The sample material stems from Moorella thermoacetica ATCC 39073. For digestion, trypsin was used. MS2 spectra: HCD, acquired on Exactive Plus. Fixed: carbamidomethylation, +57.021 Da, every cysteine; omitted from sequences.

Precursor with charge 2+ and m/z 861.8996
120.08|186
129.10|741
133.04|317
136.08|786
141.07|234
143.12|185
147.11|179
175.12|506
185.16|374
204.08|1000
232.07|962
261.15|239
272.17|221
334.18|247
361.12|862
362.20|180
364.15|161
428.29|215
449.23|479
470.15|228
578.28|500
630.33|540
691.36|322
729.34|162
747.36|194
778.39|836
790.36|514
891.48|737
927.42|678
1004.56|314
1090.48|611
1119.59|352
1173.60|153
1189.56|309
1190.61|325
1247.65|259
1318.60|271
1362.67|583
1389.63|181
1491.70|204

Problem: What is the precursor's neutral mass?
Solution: Taking the proton mass 1.00728 off the m/z and then multiplying by 2 gives 1721.785 Da.

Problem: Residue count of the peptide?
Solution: A total of 17 residues.

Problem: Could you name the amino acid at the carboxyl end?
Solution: Residue: lysine (K).

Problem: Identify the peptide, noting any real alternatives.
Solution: CAEDGADILSIESTGGK, probability 99%

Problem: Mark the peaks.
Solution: 129.10 y(1)-18; 133.04 a(1); 147.11 y(1); 204.08 a(2); 232.07 b(2); 261.15 y(3); 361.12 b(3); 362.20 y(4); 449.23 y(5); 578.28 y(6); 691.36 y(7); 778.39 y(8); 891.48 y(9); 1004.56 y(10); 1119.59 y(11); 1173.60 y(12)-17; 1247.65 y(13); 1362.67 y(14); 1491.70 y(15)

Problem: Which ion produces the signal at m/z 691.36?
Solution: The ion observed at m/z 691.36 is y(7). It represents the last 7 residues (IESTGGK), charge 1+.

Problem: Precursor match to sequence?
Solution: The calculated m/z is 861.8962, so the error is +4.0 ppm.